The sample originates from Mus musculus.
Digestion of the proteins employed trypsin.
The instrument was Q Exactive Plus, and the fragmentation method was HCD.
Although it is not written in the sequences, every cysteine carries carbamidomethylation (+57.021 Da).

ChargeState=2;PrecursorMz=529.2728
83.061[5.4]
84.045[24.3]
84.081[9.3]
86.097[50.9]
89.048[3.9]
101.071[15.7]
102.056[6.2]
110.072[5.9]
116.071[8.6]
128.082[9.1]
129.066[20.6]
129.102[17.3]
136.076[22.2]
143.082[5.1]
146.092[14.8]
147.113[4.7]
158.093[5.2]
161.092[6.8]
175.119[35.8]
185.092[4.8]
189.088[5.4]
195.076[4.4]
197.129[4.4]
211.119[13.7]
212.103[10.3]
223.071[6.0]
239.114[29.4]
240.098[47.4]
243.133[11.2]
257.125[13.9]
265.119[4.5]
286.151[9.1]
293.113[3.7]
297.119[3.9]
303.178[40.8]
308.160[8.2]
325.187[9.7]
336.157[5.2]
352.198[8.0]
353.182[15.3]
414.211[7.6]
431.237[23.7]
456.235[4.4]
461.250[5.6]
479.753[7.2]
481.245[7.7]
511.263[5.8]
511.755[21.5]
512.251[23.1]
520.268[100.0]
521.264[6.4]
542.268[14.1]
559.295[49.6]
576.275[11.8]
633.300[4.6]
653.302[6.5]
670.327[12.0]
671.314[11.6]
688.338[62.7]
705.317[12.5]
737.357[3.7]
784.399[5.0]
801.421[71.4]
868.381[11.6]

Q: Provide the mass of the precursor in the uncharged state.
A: 1056.531 Da = 2 × (m/z − 1.00728).

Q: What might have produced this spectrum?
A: QQLEQQQR [99%]

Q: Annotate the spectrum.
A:
84.045  imm(E-H2O)
86.097  imm(L/I)
101.071  a1
102.056  imm(E)
158.093  y1-NH3
175.119  y1
239.114  b2-H2O
240.098  b2-NH3
243.133  int. LE
257.125  b2
286.151  y2-NH3
303.178  y2
336.157  y5-NH3^2+
352.198  b3-H2O
353.182  b3-NH3
414.211  y3-NH3
431.237  y3
456.235  y7-H2O^2+
481.245  b4-H2O
520.268  precursor-H2O^2+
542.268  y4-NH3
559.295  y4
670.327  y5-H2O
671.314  y5-NH3
688.338  y5
737.357  b6-H2O
784.399  y6-NH3
801.421  y6

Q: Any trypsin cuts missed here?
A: It has none.

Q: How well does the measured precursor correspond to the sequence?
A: The deviation from the calculated m/z of 529.2729 is -0.2 ppm.

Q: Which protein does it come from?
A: Traf2 and NCK-interacting protein kinase (Tnik, P83510), residues 371 to 378.